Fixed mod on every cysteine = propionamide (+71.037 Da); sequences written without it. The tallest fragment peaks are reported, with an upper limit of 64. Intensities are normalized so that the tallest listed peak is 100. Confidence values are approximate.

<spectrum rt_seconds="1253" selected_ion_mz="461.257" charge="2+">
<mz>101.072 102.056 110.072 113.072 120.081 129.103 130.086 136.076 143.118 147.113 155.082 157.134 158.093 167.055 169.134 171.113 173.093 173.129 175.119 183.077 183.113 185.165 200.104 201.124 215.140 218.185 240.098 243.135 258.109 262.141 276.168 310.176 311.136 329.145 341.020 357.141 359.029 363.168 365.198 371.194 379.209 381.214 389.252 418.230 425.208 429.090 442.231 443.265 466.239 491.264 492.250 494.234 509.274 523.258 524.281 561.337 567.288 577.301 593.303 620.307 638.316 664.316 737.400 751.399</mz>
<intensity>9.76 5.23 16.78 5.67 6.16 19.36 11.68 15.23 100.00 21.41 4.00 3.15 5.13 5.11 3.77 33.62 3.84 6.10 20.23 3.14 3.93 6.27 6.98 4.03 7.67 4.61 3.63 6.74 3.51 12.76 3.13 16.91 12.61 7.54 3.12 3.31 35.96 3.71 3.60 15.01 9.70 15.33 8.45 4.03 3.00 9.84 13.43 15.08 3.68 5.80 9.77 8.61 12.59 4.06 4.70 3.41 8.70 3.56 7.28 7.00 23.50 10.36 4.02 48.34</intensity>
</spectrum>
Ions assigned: {"y1": 147.113, "y2": 310.176, "y3": 381.214, "y4": 509.274, "y5": 638.316, "y6": 751.399, "b2": 171.113, "y1-H2O": 129.103, "y1-NH3": 130.086, "y4-H2O": 491.264, "y4-NH3": 492.250, "y5-H2O": 620.307, "a2": 143.118, "QA internal": 200.104, "LE-CO internal": 215.140, "EQ-H2O internal": 240.098, "LE internal": 243.135, "EQ internal": 258.109, "EQA-H2O internal": 311.136, "EQA internal": 329.145, "QAY internal": 363.168, "LEQ internal": 371.194, "LEQA internal": 442.231, "imm(Q)": 101.072, "imm(E)": 102.056, "imm(Y)": 136.076}
Assignment: AVLEQAYK
Match confidence: near certain, 99%
Other possibilities: none
Molecular formula: C42H68N10O13
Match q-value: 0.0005
Observed mass: 920.499 Da

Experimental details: Digestion was done with trypsin. Acquisition instrument: Q Exactive.